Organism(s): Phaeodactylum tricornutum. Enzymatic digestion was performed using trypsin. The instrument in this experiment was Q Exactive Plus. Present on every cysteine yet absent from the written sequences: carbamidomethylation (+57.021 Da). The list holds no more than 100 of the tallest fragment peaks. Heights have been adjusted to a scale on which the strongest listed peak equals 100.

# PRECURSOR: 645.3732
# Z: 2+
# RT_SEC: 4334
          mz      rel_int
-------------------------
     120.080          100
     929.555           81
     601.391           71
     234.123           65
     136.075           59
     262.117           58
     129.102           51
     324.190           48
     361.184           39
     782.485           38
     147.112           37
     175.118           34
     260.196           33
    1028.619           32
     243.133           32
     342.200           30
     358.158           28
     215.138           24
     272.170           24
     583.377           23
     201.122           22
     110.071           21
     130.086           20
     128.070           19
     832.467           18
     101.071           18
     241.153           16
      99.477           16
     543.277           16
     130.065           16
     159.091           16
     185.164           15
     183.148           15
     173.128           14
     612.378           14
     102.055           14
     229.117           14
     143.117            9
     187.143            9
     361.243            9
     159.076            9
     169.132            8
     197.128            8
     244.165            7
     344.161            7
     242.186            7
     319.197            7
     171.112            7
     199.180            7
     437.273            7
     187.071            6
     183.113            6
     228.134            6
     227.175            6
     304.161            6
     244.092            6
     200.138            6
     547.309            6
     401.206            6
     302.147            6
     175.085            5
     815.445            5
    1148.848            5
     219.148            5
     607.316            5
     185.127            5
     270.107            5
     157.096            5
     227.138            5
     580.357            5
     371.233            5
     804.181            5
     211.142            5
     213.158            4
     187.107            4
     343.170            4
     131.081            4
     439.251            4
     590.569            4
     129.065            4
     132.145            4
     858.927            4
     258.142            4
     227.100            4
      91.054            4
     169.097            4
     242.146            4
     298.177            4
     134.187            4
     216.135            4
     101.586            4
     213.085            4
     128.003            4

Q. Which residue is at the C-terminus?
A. It is arginine (R).

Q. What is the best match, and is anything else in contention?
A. NFVFGLLQVPR
Probability: 0.99

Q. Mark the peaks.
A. immonium F = 120.080, y8 = 929.555, a2 = 234.123, b2 = 262.117, b3 = 361.184, y7 = 782.485, y1 = 175.118, y9 = 1028.619, y2 = 272.170, immonium Q = 101.071, y5 = 612.378, b3-NH3 = 344.161, y3 = 371.233, b3-H2O = 343.170, y5-NH3++ = 298.177

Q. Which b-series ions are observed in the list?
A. b2 and b3.

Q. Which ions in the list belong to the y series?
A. y1, y2, y3, y5, y7, y8 and y9.